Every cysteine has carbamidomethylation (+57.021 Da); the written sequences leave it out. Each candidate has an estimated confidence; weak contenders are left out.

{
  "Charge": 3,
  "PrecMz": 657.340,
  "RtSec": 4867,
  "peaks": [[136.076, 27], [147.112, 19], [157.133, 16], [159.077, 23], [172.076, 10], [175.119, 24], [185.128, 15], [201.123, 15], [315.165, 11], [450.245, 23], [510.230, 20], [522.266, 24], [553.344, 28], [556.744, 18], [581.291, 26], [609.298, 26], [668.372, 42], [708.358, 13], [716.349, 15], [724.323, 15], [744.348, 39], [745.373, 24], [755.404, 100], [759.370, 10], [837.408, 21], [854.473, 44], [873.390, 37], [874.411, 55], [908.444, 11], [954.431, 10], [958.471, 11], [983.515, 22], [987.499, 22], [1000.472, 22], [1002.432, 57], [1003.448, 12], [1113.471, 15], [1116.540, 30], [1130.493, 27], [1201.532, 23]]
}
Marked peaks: y1 +K 147.112; y5 553.344; y6 +N(+0.98) 668.372; y7 +S 755.404; y8 +V 854.473; y9 +E 983.515; b2 +SA 159.077; b7 745.373; b8 +E 874.411; b9 +L 987.499; b10 +E 1116.540; AL-28 internal 157.133; AL internal 185.128
Match: SALDKTEELEVSN(+0.98)GHLVK (strong)
Modifications: deamidation on N13
Molecular formula: C84H140N22O32
Share of listed intensity explained: 44%
Backbone bonds with an ion: 9 of 17
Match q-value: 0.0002
Neutral mass: 1968.998 Da
Residues whose order the peaks leave open: S1-A2, L3-E7, G14-V17

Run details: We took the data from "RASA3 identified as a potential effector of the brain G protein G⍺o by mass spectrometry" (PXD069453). This sample is of Mus musculus origin. The protease here was trypsin. Source instrument: Q Exactive Plus.